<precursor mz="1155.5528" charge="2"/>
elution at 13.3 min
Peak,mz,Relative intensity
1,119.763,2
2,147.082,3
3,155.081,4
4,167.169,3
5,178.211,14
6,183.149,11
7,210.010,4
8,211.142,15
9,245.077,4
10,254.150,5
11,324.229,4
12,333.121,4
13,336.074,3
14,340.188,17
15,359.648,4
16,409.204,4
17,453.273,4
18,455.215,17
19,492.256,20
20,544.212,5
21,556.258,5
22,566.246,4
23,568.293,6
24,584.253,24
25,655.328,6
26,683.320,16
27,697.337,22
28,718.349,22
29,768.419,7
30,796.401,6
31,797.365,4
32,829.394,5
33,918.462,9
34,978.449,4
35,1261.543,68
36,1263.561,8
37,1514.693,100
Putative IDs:
* IPLEDEVPGVPGEMEPEPGYR (confidence 0.99)
Modified residues: none; Chemical formula: C102H156N24O35S; Calculated mass: 2309.0886 Da; Error: +1.1 ppm; Intensity explained: 81%; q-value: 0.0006
Fragment assignments: [(492.256, "y4"), (718.349, "y6"), (978.449, "y8"), (1261.543, "y11"), (1514.693, "y14"), (211.142, "b2"), (324.229, "b3"), (453.273, "b4"), (568.293, "b5"), (697.337, "b6"), (796.401, "b7"), (829.394, "y7-H2O"), (183.149, "a2"), (155.081, "int PG"), (245.077, "int ED"), (254.150, "int VPG"), (340.188, "int PLE"), (455.215, "int PLED"), (584.253, "int PLEDE"), (683.320, "int PLEDEV")]

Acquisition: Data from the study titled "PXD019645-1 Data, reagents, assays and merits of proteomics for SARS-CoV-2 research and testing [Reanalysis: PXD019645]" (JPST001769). Protein cleavage by trypsin. Measured on Orbitrap Fusion Lumos.